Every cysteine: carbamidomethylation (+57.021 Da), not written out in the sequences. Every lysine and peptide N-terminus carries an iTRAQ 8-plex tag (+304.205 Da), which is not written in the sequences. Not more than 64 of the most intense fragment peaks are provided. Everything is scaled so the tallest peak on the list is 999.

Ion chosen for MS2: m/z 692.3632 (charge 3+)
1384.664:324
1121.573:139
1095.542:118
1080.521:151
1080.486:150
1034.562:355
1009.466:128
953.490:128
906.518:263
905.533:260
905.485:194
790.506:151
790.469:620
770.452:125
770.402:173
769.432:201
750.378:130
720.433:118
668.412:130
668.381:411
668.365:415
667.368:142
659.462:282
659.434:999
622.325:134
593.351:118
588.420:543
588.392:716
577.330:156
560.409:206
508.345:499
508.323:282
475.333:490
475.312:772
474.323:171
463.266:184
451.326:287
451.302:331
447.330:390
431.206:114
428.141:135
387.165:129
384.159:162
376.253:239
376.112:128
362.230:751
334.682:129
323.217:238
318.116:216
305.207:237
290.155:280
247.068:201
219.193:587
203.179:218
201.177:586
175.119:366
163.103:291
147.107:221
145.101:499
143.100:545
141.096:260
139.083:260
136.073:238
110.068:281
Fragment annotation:
334.682	y3^2
362.230	b1
376.112	int(MDE)
447.330	a2
451.326	y1
475.312	b2
508.345	y2
560.409	a3
588.392	b3
659.434	b4
668.365	y3
769.432	y4
790.469	b5
905.485	b6
1034.562	b7
1121.573	b8
Best candidate: GILAMDESNATCGK
P(correct): 99%
Runners-up: n/a
Theoretical neutral mass: 2074.0648 Da | Matched intensity: 36% | Bonds covered: 12 of 13 | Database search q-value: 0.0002 | Observed mass: 2074.068 Da | Stretches of unproven order: N9-A10

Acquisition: In terms of species, the sample is from Arachis hypogaea. enzyme=trypsin. The instrument in this experiment was TripleTOF 5600.